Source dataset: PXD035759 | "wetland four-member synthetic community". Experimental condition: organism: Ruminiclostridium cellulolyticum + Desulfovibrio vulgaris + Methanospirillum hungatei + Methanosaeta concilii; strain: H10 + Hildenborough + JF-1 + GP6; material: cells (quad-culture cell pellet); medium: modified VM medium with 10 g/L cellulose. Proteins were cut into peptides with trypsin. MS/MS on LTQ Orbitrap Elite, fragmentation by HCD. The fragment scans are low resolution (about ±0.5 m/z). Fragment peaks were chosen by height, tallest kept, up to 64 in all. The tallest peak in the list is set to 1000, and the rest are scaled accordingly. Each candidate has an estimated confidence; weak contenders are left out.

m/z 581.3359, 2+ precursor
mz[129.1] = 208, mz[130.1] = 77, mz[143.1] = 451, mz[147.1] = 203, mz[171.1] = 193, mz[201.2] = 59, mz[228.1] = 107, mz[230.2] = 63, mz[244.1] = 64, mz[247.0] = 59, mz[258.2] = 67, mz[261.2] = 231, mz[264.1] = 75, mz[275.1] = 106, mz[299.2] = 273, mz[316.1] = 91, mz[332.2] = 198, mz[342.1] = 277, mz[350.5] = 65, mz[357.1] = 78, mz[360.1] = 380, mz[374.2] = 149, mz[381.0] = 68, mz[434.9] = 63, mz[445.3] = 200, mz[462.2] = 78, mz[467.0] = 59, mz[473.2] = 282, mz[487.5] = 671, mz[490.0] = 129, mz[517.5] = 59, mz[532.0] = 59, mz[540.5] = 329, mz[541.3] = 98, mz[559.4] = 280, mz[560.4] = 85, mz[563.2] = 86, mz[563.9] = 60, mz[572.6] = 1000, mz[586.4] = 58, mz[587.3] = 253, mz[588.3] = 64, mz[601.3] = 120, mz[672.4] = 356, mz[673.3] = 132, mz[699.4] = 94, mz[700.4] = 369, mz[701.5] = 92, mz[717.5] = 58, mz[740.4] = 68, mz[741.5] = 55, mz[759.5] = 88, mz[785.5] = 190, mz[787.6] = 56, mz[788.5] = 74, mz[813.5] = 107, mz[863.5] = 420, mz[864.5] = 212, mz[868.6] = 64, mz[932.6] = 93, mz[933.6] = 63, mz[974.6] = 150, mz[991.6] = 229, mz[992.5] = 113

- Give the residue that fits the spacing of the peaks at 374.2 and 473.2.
  A residue mass of 99.1, that of valine (V), matches the observed gap of 99.0.

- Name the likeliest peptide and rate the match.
  1. AVQYINVVQK (99%)

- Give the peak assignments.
  147.1	y1
275.1	y2
374.2	y3
473.2	y4
587.3	y5
700.4	y6
863.5	y7
991.6	y8
171.1	b2
299.2	b3
462.2	b4
788.5	b7
129.1	y1-H2O
258.2	y2-NH3
445.3	b4-NH3
143.1	a2
572.6	prec-H2O++
588.3	y5 isotope
701.5	y6 isotope
864.5	y7 isotope
992.5	y8 isotope

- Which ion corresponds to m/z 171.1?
  m/z 171.1 is assigned as b2, that is, the first 2 residues (AV), charge 1+.

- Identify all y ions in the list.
  y1, y2, y3, y4, y5, y6, y7 and y8.